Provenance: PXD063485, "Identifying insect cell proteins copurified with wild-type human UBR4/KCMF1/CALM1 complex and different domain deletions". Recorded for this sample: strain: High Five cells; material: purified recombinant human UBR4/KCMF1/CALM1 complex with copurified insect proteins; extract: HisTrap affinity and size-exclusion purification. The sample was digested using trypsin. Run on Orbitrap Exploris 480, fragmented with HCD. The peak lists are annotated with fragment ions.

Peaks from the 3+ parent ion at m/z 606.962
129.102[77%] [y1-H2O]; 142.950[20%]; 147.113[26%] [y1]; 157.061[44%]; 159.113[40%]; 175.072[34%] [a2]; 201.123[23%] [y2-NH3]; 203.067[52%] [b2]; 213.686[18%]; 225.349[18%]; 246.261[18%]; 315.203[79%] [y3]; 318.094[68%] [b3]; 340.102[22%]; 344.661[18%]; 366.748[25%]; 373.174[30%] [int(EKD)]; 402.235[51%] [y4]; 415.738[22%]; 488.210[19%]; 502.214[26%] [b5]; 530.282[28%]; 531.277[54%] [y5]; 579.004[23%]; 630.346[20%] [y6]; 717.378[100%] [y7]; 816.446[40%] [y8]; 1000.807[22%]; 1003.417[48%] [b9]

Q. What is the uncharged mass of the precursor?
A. The m/z less the proton mass (1.00728), all multiplied by 3, is 1817.864 Da.

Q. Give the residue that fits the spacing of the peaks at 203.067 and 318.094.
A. Here the gap is 115.027, a match for aspartate (D) with its residue mass of 115.027.

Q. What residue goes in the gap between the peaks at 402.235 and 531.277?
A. For a gap of 129.042, the match is glutamate (E), with residue mass 129.043.

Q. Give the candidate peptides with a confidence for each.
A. SDDLAEKDEVSVESPAK
Match probability: 90%
Not ruled out: none

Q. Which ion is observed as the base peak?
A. The peak at m/z 717.378 is y7: the last 7 residues (SVESPAK), charge 1+.

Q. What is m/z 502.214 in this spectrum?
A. m/z 502.214: b5, the first 5 residues (SDDLA), charge 1+.

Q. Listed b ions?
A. b2, b3, b5 and b9.